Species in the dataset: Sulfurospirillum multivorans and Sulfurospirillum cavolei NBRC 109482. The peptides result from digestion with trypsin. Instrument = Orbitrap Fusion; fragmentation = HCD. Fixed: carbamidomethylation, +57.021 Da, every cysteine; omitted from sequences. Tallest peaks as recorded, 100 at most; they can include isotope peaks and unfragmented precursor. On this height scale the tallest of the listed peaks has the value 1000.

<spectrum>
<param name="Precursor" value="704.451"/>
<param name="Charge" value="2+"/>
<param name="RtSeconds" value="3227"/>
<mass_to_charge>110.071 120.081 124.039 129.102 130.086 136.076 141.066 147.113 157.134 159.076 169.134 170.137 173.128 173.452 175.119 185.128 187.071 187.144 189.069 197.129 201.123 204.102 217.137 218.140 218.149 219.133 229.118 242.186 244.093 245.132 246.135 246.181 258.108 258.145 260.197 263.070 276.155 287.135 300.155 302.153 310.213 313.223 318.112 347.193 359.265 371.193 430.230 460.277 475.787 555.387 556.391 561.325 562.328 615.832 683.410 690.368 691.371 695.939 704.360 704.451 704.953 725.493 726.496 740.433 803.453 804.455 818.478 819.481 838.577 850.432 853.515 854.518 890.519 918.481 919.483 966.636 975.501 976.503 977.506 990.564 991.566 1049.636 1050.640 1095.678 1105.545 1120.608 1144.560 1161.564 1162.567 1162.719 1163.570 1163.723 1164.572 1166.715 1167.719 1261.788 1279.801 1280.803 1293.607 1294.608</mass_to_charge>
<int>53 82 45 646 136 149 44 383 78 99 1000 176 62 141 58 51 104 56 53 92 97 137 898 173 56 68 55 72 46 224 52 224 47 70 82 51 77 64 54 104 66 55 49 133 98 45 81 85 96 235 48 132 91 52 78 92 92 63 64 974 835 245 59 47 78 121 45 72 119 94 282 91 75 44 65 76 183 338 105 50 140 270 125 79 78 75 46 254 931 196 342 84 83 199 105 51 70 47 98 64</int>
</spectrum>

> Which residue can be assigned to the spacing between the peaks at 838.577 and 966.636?
The residue matching the gap of 128.059 is glutamine (Q), residue mass 128.059.

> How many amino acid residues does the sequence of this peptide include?
It contains 13 residues.

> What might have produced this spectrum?
KLAEQIGLPVIVK - 99%

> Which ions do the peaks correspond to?
129.10 y1-H2O
130.09 y1-NH3
147.11 y1
242.19 b2
246.18 y2
310.21 LPV internal
313.22 b3
359.27 y3
371.19 EQI internal
475.79 b9²⁺
555.39 y5
556.39 y5+i
683.41 b6
695.94 precursor-NH3²⁺
704.45 precursor²⁺
704.95 precursor²⁺+i
725.49 y7
726.50 y7+i
740.43 b7
838.58 y8
853.52 b8
854.52 b8+i
966.64 y9
1049.64 b10
1050.64 b10+i
1095.68 y10
1162.72 b11
1163.72 b11+i
1166.72 y11
1167.72 y11+i
1261.79 b12
1279.80 y12
1280.80 y12+i
Likely interfering peptide: LMGEGDLETLAEK (2+), giving b2 245.13, y2 276.16, b3 302.15, y3 347.19, y4 460.28, y5 561.33, y6 690.37, y7 803.45, y8 918.48, y9 975.50, y11 1161.56